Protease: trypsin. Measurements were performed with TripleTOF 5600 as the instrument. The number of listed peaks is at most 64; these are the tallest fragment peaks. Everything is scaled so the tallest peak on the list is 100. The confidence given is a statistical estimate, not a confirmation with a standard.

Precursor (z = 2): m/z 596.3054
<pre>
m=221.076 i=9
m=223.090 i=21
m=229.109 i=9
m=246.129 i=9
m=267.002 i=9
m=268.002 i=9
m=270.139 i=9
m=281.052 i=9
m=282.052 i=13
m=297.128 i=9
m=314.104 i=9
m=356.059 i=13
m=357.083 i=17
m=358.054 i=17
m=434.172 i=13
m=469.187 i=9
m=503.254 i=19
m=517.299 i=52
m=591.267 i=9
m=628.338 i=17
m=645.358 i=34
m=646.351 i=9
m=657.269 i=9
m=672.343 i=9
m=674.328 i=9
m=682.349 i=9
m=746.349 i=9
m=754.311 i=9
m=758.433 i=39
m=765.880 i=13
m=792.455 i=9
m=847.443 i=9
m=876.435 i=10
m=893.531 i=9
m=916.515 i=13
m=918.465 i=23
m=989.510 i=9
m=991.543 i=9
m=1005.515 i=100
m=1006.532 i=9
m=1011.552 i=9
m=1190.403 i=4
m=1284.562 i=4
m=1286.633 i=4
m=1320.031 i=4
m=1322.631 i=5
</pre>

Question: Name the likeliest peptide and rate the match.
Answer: {"SVSC[Carbamidomethyl]IQGELAK": "confident"}

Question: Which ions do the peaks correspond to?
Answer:
b4+	434.172
y9++	503.254
y5+	517.299
y6-NH3+	628.338
y6+	645.358
y7+	758.433
y8+	918.465
y9+	1005.515

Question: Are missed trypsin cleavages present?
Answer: It has none.

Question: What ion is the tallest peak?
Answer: The ion observed at m/z 1005.515 is y9+. It represents the last 9 residues (SCIQGELAK), charge 1+.

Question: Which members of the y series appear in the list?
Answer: y5, y6, y7, y8 and y9.